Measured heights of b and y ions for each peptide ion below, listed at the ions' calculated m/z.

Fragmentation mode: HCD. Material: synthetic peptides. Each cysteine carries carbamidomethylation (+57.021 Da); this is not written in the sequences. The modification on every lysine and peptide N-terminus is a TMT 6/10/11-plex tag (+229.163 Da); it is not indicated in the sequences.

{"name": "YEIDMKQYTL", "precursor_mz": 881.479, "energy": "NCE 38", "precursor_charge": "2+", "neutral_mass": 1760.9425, "mass_to_charge": [233.150, 393.234, 522.276, 619.846, 635.360, 683.876, 750.387, 765.407, 815.931, 1012.570, 1127.597, 1240.681, 1369.724], "I": [5.0, 36.0, 66.0, 33.0, 19.0, 56.0, 100.0, 34.0, 16.0, 29.0, 15.0, 9.0, 11.0], "label": ["y2", "b1", "b2", "b6^2", "b3", "b7^2", "b4", "b8^2", "b9^2", "y6", "y7", "y8", "y9"]}

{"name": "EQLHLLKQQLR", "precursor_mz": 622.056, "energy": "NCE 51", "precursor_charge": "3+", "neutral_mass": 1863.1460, "mass_to_charge": [175.119, 288.203, 359.213, 369.211, 416.262, 425.753, 487.271, 544.320, 564.377, 600.355, 737.414, 850.498, 901.578, 963.582, 1014.662, 1127.746, 1264.805, 1377.889], "I": [37.4, 6.6, 54.9, 15.4, 4.4, 4.4, 100.0, 7.7, 2.2, 59.3, 24.2, 7.7, 2.2, 3.3, 3.3, 4.4, 2.2, 1.1], "label": ["y1", "y2", "b1", "b4^2", "y3", "b5^2", "b2", "y4", "y7^2", "b3", "b4", "b5", "y5", "b6", "y6", "y7", "y8", "y9"]}

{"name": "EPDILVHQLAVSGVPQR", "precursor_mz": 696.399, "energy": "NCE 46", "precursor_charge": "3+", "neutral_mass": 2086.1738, "mass_to_charge": [175.119, 303.178, 359.213, 400.230, 456.266, 499.299, 517.298, 556.320, 571.292, 581.327, 637.869, 643.352, 684.377, 702.410, 742.421, 797.461, 813.458, 896.529, 926.542, 1054.600, 1191.659], "I": [31.0, 2.0, 38.0, 15.0, 3.0, 6.0, 3.0, 7.0, 100.0, 3.0, 1.0, 12.0, 61.0, 3.0, 9.0, 55.0, 16.0, 22.0, 13.0, 7.0, 4.0], "label": ["y1", "y2", "b1", "y3", "b2", "y4", "b7^2", "y5", "b3", "b8^2", "b9^2", "y6", "b4", "y13^2", "y7", "b5", "y8", "b6", "y9", "y10", "y11"]}

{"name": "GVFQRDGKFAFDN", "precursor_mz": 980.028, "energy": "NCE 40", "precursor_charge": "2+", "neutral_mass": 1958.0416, "mass_to_charge": [133.061, 287.192, 386.260, 466.761, 533.328, 661.387, 673.901, 747.435, 782.954, 817.488, 856.488, 914.001, 932.515, 989.537, 1027.541, 1672.865], "I": [9.0, 83.0, 100.0, 14.0, 72.0, 52.0, 33.0, 44.0, 25.0, 32.0, 16.0, 70.0, 83.0, 29.0, 25.0, 15.0], "label": ["y1", "b1", "b2", "b6^2", "b3", "b4", "b8^2", "b9^2", "b10^2", "b5", "b11^2", "b12^2", "b6", "b7", "y7", "y12"]}

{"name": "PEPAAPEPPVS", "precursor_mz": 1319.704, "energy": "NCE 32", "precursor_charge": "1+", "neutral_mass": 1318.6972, "mass_to_charge": [302.171, 399.224, 456.266, 553.318, 624.355, 625.319, 695.393, 696.356, 792.445, 864.446, 921.488, 1018.541, 1214.662], "I": [4.0, 50.0, 50.0, 5.0, 47.0, 6.0, 100.0, 5.0, 7.0, 8.0, 89.0, 6.0, 12.0], "label": ["y3", "y4", "b2", "b3", "b4", "y6", "b5", "y7", "b6", "y9", "b7", "b8", "b10"]}

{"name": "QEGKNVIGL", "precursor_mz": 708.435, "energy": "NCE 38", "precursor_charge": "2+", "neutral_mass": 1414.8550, "mass_to_charge": [189.123, 302.207, 358.229, 451.279, 487.271, 508.300, 557.835, 614.377, 642.887, 872.577, 929.598, 1015.594, 1058.641], "I": [2.0, 2.0, 24.0, 9.0, 19.0, 73.0, 100.0, 48.0, 17.0, 1.0, 9.0, 2.0, 6.0], "label": ["y2", "y3", "b1", "b4^2", "b2", "b5^2", "b6^2", "b7^2", "b8^2", "y6", "y7", "b5", "y8"]}

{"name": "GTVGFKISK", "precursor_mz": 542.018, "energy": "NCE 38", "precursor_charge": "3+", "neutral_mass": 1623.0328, "mass_to_charge": [287.192, 376.276, 388.239, 463.308, 467.328, 487.308, 524.831, 544.329, 569.373, 576.392, 581.373, 618.908, 624.889, 669.431, 1137.740], "I": [25.0, 95.0, 50.0, 100.0, 17.0, 50.0, 90.0, 35.0, 89.0, 54.0, 54.0, 93.0, 22.0, 67.0, 17.0], "label": ["b1", "y1", "b2", "y2", "y4^2", "b3", "b6^2", "b4", "y6^2", "y3", "b7^2", "y7^2", "b8^2", "y8^2", "y6"]}

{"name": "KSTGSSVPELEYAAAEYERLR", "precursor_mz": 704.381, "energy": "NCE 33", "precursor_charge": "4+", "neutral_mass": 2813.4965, "mass_to_charge": [175.119, 222.656, 288.203, 294.218, 337.734, 368.709, 388.258, 416.768, 433.230, 444.304, 460.284, 468.749, 503.800, 553.335, 570.621, 573.347, 587.428, 621.317, 666.382, 685.839, 722.924, 736.410, 742.381, 743.366, 787.445, 806.902, 843.108, 855.428, 865.453, 868.977, 880.802, 904.496, 936.490, 940.014, 948.479, 991.995, 1006.593, 1007.527, 1020.505, 1078.564, 1105.662, 1114.545, 1186.107], "I": [38.0, 34.0, 13.0, 12.0, 8.0, 22.0, 10.0, 6.0, 3.0, 4.0, 10.0, 5.0, 54.0, 100.0, 7.0, 3.0, 3.0, 30.0, 77.0, 6.0, 30.0, 7.0, 27.0, 9.0, 81.0, 7.0, 8.0, 53.0, 5.0, 6.0, 13.0, 5.0, 6.0, 4.0, 4.0, 3.0, 6.0, 7.0, 6.0, 6.0, 12.0, 3.0, 3.0], "label": ["y1", "y3^2", "y2", "b1^2", "b2^2", "y5^2", "b3^2", "b4^2", "y6^2", "y3", "b5^2", "y7^2", "b6^2", "b7^2", "y14^3", "y4", "b1", "y10^2", "b9^2", "y11^2", "b10^2", "y5", "y12^2", "y20^3", "b11^2", "y13^2", "b19^3", "y14^2", "y6", "b12^2", "b20^3", "b13^2", "y7", "b14^2", "y16^2", "y17^2", "b6", "y8", "y18^2", "y9", "b7", "y20^2", "b18^2"]}

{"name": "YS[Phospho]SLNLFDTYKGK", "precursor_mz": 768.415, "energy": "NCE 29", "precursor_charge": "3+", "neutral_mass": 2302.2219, "mass_to_charge": [376.276, 393.234, 395.781, 433.297, 477.313, 527.837, 560.232, 585.350, 658.884, 715.426, 772.448, 790.555, 828.990, 872.506, 874.391, 935.973, 956.005, 1249.570], "I": [16.0, 12.0, 5.0, 10.0, 8.0, 100.0, 11.0, 7.0, 9.0, 5.0, 16.0, 6.0, 11.0, 53.0, 4.0, 7.0, 5.0, 11.0], "label": ["y1", "b1", "y3^2", "y2", "y4^2", "y5^2", "b2", "y6^2", "y7^2", "y8^2", "y9^2", "y3", "y10^2", "y11^2", "b5", "b11^2", "y12^2", "b8"]}

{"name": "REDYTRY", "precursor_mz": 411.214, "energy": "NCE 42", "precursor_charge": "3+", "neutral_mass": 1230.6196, "mass_to_charge": [182.081, 193.639, 258.161, 315.674, 338.182, 386.271, 397.206, 439.230, 515.314, 602.293, 630.341, 717.320, 846.363, 894.452], "I": [7.0, 20.0, 15.0, 100.0, 12.0, 3.0, 5.0, 71.0, 4.0, 22.0, 5.0, 7.0, 5.0, 2.0], "label": ["y1", "b1^2", "b2^2", "b3^2", "y2", "b1", "b4^2", "y3", "b2", "y4", "b3", "y5", "y6", "b5"]}

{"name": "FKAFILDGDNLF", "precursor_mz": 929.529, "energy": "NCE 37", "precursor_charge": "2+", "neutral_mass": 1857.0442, "mass_to_charge": [166.086, 279.170, 377.239, 589.889, 647.402, 675.913, 733.426, 734.497, 790.448, 805.534, 846.990, 952.602, 1065.686, 1178.770, 1293.797, 1350.819, 1465.846, 1579.888], "I": [3.0, 3.0, 4.0, 27.0, 95.0, 8.0, 100.0, 10.0, 76.0, 11.0, 8.0, 25.0, 20.0, 9.0, 14.0, 3.0, 9.0, 6.0], "label": ["y1", "y2", "b1", "b6^2", "b7^2", "b8^2", "b9^2", "b2", "b10^2", "b3", "b11^2", "b4", "b5", "b6", "b7", "b8", "b9", "b10"]}

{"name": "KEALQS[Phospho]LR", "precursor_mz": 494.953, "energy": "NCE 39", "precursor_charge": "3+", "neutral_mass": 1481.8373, "mass_to_charge": [175.119, 288.203, 294.218, 358.739, 394.258, 450.800, 514.829, 787.508, 900.592, 1028.651], "I": [100.0, 48.0, 15.0, 55.0, 63.0, 69.0, 39.0, 4.0, 3.0, 2.0], "label": ["y1", "y2", "b1^2", "b2^2", "b3^2", "b4^2", "b5^2", "b3", "b4", "b5"]}

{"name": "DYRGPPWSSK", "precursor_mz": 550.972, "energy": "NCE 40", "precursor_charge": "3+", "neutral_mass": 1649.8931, "mass_to_charge": [332.684, 345.197, 361.195, 376.276, 409.722, 417.240, 458.248, 463.308, 465.766, 494.277, 508.260, 550.340, 572.327, 594.804, 638.320, 653.859, 664.362, 721.383, 736.419, 833.472, 915.489, 930.525, 987.546, 1101.568, 1275.632], "I": [28.0, 57.3, 6.7, 36.0, 8.0, 4.0, 10.7, 41.3, 17.3, 1.3, 18.7, 100.0, 1.3, 5.3, 5.3, 86.7, 9.3, 4.0, 40.0, 52.0, 2.7, 13.3, 17.3, 2.7, 1.3], "label": ["b3^2", "b1", "b4^2", "y1", "b5^2", "y5^2", "b6^2", "y2", "y6^2", "y7^2", "b2", "y3", "y8^2", "b8^2", "b9^2", "y9^2", "b3", "b4", "y4", "y5", "b6", "y6", "y7", "b7", "b9"]}

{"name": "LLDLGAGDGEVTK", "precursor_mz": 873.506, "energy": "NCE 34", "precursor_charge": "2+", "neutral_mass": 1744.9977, "mass_to_charge": [343.254, 376.276, 456.338, 477.323, 571.365, 576.392, 684.449, 705.434, 741.471, 762.456, 812.508, 869.529, 877.483, 934.504, 984.556, 1005.541, 1041.578, 1062.563, 1170.620, 1175.647, 1269.689, 1290.674, 1370.736, 1403.758], "I": [42.0, 25.0, 26.0, 27.0, 100.0, 18.0, 25.0, 2.0, 15.0, 58.0, 15.0, 6.0, 6.0, 18.0, 34.0, 8.0, 2.0, 24.0, 10.0, 32.0, 6.0, 12.0, 3.0, 10.0], "label": ["b1", "y1", "b2", "y2", "b3", "y3", "b4", "y4", "b5", "y5", "b6", "b7", "y6", "y7", "b8", "y8", "b9", "y9", "b10", "y10", "b11", "y11", "b12", "y12"]}